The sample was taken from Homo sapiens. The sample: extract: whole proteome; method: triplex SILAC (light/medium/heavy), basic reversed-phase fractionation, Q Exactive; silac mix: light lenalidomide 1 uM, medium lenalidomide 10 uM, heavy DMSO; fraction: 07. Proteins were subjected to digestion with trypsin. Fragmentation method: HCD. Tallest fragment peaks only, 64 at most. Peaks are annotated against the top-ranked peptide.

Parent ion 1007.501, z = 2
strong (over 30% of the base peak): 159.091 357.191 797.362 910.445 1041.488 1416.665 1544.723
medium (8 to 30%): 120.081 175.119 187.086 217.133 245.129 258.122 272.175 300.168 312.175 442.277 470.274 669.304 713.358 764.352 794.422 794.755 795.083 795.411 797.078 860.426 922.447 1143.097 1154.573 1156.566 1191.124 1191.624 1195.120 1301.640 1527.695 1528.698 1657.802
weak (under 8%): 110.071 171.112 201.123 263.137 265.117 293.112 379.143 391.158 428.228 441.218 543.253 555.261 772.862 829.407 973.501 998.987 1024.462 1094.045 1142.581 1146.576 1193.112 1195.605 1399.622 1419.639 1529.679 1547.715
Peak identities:
| m/z | ion |
|---|---|
| 175.119 | y1 |
| 312.175 | y2 |
| 441.218 | y3 |
| 555.261 | y4 |
| 669.304 | y5 |
| 797.362 | y6 |
| 910.445 | y7 |
| 1041.488 | y8 |
| 1154.573 | y9 |
| 1301.640 | y10 |
| 1416.665 | y11 |
| 1544.723 | y12 |
| 772.862 | y12 2+ |
| 1657.802 | y13 |
| 829.407 | y13 2+ |
| 922.447 | y14 2+ |
| 171.112 | b2 |
| 357.191 | b3 |
| 470.274 | b4 |
| 713.358 | b6 |
| 860.426 | b7 |
| 1024.462 | y8-NH3 |
| 1527.695 | y12-NH3 |
| 764.352 | y12-NH3 2+ |
| 442.277 | a4 |
| 998.987 | p-NH3 2+ |
| 245.129 | internal IM |
| 258.122 | internal AW |
| 272.175 | internal WI-CO |
| 300.168 | internal WI |
| 391.158 | internal QDF |
| 428.228 | internal WIQ |
| 543.253 | internal WIQD |
| 110.071 | imm. H |
| 120.081 | imm. F |
| 159.091 | imm. W |
| 1528.698 | y12-NH3 isotope |
Top hit: VAWIQDFIMLQNNEHR
Match confidence: 0.99
Modifications: none | Theoretical neutral mass: 2012.9891 Da | Share of listed intensity explained: 76% | Cleavages seen: 14 of 15